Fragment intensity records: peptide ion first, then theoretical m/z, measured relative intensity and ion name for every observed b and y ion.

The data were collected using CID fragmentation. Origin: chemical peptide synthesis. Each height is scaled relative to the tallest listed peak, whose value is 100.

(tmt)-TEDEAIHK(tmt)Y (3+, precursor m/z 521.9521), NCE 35
(182.081,17) (y1)
(338.703,100) (y3++)
(395.245,17) (y4++)
(430.763,30) (y5++)
(460.260,9) (b2)
(495.285,83) (y6++)
(513.259,83) (b7++)
(539.339,96) (y2)
(552.798,4) (y7++)
(575.287,74) (b3)
(676.398,74) (y3)
(704.330,56) (b4)
(775.367,78) (b5)
(860.519,9) (y5)
(888.451,83) (b6)

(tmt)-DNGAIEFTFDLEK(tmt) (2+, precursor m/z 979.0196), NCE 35
(345.197,9) (b1)
(376.276,45) (y1)
(459.240,9) (b2)
(491.276,3) (y6++)
(505.318,13) (y2)
(516.262,14) (b3)
(587.299,42) (b4)
(618.402,100) (y3)
(629.332,3) (y8++)
(685.874,11) (y9++)
(700.383,36) (b5)
(721.392,5) (y10++)
(733.429,20) (y4)
(749.903,5) (y11++)
(806.925,8) (y12++)
(829.425,61) (b6)
(880.498,20) (y5)
(981.545,3) (y6)
(1077.541,13) (b8)
(1128.614,50) (y7)
(1224.610,5) (b9)
(1257.656,42) (y8)
(1339.637,82) (b10)
(1370.740,16) (y9)
(1441.778,8) (y10)
(1452.721,7) (b11)
(1498.799,12) (y11)
(1581.763,27) (b12)
(1612.842,16) (y12)

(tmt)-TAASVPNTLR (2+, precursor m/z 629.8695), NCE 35
(288.203,6) (y2)
(331.218,23) (b1)
(389.251,3) (y3)
(402.255,25) (b2)
(473.292,28) (b3)
(503.294,2) (y4)
(560.324,42) (b4)
(600.346,56) (y5)
(659.393,100) (b5)
(699.415,15) (y6)
(756.445,2) (b6)
(786.447,42) (y7)
(857.484,44) (y8)
(870.488,11) (b7)
(928.521,71) (y9)
(971.536,15) (b8)
(1084.620,20) (b9)

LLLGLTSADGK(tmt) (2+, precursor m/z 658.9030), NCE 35
(227.175,13) (b2)
(340.259,12) (b3)
(376.276,83) (y1)
(397.281,25) (b4)
(404.224,13) (y6++)
(433.297,63) (y2)
(489.277,29) (y8++)
(510.365,58) (b5)
(545.819,84) (y9++)
(548.324,80) (y3)
(602.361,20) (y10++)
(611.413,31) (b6)
(619.361,60) (y4)
(698.445,5) (b7)
(706.393,84) (y5)
(769.482,25) (b8)
(807.441,100) (y6)
(884.509,28) (b9)
(920.525,10) (y7)
(941.530,27) (b10)
(977.547,45) (y8)
(1090.631,7) (y9)

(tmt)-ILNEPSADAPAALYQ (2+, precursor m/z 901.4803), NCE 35
(310.140,5) (y2)
(343.254,5) (b1)
(423.224,5) (y3)
(456.338,5) (b2)
(570.381,12) (b3)
(662.351,30) (y6)
(699.424,30) (b4)
(733.388,9) (y7)
(848.415,9) (y8)
(883.509,26) (b6)
(954.546,9) (b7)
(1069.573,16) (b8)
(1103.537,9) (y11)
(1140.610,100) (b9)
(1232.579,2) (y12)
(1308.700,12) (b11)
(1346.622,2) (y13)
(1379.737,30) (b12)
(1492.821,21) (b13)

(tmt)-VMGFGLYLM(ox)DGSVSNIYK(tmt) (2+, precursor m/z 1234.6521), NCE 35
(376.276,7) (y1)
(460.279,7) (b2)
(517.301,6) (b3)
(539.339,19) (y2)
(652.423,6) (y3)
(664.369,12) (b4)
(721.390,14) (b5)
(736.387,2) (y11++)
(766.466,8) (y4)
(834.474,28) (b6)
(853.498,23) (y5)
(952.567,9) (y6)
(976.505,2) (y15++)
(997.538,31) (b7)
(1039.599,6) (y7)
(1070.536,3) (y17++)
(1096.620,100) (y8)
(1110.622,26) (b8)
(1211.647,19) (y9)
(1257.657,3) (b9)
(1358.682,10) (y10)
(1372.684,41) (b10)
(1429.706,2) (b11)
(1471.766,9) (y11)
(1516.738,7) (b12)
(1615.806,6) (b13)
(1634.830,9) (y12)
(1702.838,2) (b14)
(1747.914,2) (y13)
(1804.935,6) (y14)
(1816.881,2) (b15)
(1929.965,5) (b16)
(1952.004,2) (y15)

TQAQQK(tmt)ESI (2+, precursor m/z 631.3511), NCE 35
(219.134,2) (y2)
(230.114,35) (b2)
(301.151,15) (b3)
(348.177,5) (y3)
(353.221,2) (y4++)
(417.250,6) (y5++)
(429.209,18) (b4)
(457.766,18) (b6++)
(481.279,9) (y6++)
(516.798,48) (y7++)
(522.288,67) (b7++)
(557.268,69) (b5)
(565.804,100) (b8++)
(580.827,14) (y8++)
(705.434,36) (y4)
(833.493,43) (y5)
(914.526,25) (b6)
(961.552,27) (y6)
(1032.589,65) (y7)
(1043.568,5) (b7)

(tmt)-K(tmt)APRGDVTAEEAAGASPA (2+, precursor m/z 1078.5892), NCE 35
(587.428,7) (b1)
(658.465,6) (b2)
(677.914,4) (b9++)
(742.435,17) (b10++)
(755.518,1) (b3)
(785.379,2) (y17++)
(806.957,35) (b11++)
(842.475,24) (b12++)
(877.994,34) (b13++)
(906.504,55) (b14++)
(911.619,4) (b4)
(942.023,88) (b15++)
(968.641,6) (b5)
(985.539,100) (b16++)
(1034.065,11) (b17++)
(1083.667,7) (b6)
(1182.736,3) (b7)
(1283.784,2) (b8)
(1354.821,3) (b9)
(1483.863,4) (b10)
(1498.713,5) (y16)
(1569.750,5) (y17)
(1612.906,4) (b11)
(1683.943,3) (b12)
(1754.980,3) (b13)
(1812.002,1) (b14)
(1883.039,2) (b15)
(1970.071,2) (b16)

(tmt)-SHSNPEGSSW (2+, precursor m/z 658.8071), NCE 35
(205.097,15) (y1)
(292.129,34) (y2)
(317.202,12) (b1)
(376.698,15) (b5++)
(379.161,5) (y3)
(436.183,20) (y4)
(441.219,88) (b6++)
(454.261,51) (b2)
(469.730,100) (b7++)
(500.710,15) (y9++)
(513.246,95) (b8++)
(541.293,71) (b3)
(556.762,100) (b9++)
(565.225,24) (y5)
(662.278,2) (y6)
(752.389,7) (b5)
(776.321,15) (y7)
(863.353,10) (y8)
(881.431,78) (b6)
(938.453,44) (b7)
(1000.412,2) (y9)
(1025.485,34) (b8)
(1112.517,5) (b9)